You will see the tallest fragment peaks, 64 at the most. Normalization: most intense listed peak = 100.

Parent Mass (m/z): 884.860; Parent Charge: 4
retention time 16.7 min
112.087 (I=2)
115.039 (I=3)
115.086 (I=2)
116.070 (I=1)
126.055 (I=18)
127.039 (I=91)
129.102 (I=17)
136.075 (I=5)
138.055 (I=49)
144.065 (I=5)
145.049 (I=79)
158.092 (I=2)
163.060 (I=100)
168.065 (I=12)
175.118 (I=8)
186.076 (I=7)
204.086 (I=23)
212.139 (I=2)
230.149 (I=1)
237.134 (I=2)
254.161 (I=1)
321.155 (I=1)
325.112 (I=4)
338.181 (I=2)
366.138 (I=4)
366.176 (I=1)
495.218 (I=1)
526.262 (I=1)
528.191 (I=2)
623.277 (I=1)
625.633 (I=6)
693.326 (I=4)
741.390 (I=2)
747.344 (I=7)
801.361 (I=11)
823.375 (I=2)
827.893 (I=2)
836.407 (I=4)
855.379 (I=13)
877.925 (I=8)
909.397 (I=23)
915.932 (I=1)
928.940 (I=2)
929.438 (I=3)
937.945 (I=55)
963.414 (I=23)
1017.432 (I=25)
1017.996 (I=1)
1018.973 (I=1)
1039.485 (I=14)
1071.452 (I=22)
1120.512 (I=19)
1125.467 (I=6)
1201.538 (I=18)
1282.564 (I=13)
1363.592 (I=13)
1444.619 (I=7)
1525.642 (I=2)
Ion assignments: [(175.118, "y(1)"), (338.181, "y(2)"), (526.262, "y(4)"), (230.149, "b(2)"), (741.390, "b(6)"), (158.092, "y(1)-17"), (321.155, "y(2)-17"), (623.277, "y(5)-17"), (212.139, "b(2)-18"), (138.055, "HexNAc fragment"), (144.065, "HexNAc fragment"), (168.065, "HexNAc-2H2O"), (186.076, "HexNAc-H2O"), (204.086, "HexNAc"), (366.138, "HexHexNAc"), (528.191, "Hex2HexNAc"), (625.633, "Y1^3"), (693.326, "Y2^3"), (747.344, "Y3^3"), (801.361, "Y4^3"), (836.407, "Y0^2"), (855.379, "Y5^3"), (937.945, "Y1^2"), (1039.485, "Y2^2"), (1120.512, "Y3^2"), (1201.538, "Y4^2"), (1282.564, "Y5^2"), (112.087, "imm R-17"), (136.075, "imm Y")]
Candidates, best first:
- TKPREEQYN[Glycan:HexNAc2Hex9]STYR - very likely, 90%
Mods: an N-glycan of composition HexNAc2Hex9 on N9; Chemical formula: C141H226N24O80; Calculated mass: 3535.4354 Da; Share of listed intensity explained: 39%; Bonds covered: 5 of 12; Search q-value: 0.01; Order taken from the database: T1-K2, P3-E6, Q7-N9, S10-T11

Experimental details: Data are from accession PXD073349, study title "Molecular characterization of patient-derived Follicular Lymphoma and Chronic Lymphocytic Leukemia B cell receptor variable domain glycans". The sample comes from Homo sapiens. Experimental condition: material: B cell receptor immunoglobulin (gel band); isotype: IgG. Proteolysis: trypsin. Analysis was carried out on Orbitrap Exploris 480.